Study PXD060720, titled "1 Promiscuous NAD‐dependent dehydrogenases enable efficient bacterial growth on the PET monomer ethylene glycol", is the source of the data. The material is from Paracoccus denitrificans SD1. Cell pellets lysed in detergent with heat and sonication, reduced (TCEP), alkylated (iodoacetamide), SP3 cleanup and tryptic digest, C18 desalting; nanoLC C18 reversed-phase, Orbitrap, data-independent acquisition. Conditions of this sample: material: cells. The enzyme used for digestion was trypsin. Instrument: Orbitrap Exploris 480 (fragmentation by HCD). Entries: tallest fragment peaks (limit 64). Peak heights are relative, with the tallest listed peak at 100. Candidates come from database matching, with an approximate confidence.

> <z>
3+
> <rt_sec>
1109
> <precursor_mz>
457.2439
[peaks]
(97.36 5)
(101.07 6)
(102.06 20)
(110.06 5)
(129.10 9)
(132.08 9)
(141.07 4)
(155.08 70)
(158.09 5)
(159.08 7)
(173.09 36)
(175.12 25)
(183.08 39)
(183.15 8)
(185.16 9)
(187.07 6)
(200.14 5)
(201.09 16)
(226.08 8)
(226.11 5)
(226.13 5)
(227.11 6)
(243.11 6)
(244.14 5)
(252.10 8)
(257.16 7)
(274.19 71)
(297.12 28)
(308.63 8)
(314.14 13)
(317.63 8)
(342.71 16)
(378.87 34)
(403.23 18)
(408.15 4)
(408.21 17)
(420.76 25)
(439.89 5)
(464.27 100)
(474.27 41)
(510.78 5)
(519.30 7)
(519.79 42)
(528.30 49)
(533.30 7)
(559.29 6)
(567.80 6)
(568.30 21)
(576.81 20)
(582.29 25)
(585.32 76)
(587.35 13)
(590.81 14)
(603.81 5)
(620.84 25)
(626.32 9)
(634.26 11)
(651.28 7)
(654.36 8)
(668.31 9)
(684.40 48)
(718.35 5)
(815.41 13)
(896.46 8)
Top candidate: EANQSRPLAEVR (confidence 99%)
Intensity explained: 67% | Bonds covered: 11 of 11 | Observed mass: 1368.710 Da | Order taken from the database: none
Annotated peaks:
101.07 → Q immonium
102.06 → a1
158.09 → y1-NH3
173.09 → a2
175.12 → y1
183.08 → b2-H2O
201.09 → b2
226.13 → SR-H2O internal
243.11 → NQ internal
244.14 → SR internal
257.16 → y2-NH3
274.19 → y2
297.12 → b3-H2O
314.14 → ANQ internal
342.71 → y6++
403.23 → y3
420.76 → y7++
464.27 → y8++
474.27 → y4
519.30 → y9-H2O++
519.79 → y9-NH3++
528.30 → y9++
576.81 → y10-NH3++
585.32 → y10++
587.35 → y5
620.84 → y11++
668.31 → b6-H2O
684.40 → y6
896.46 → b8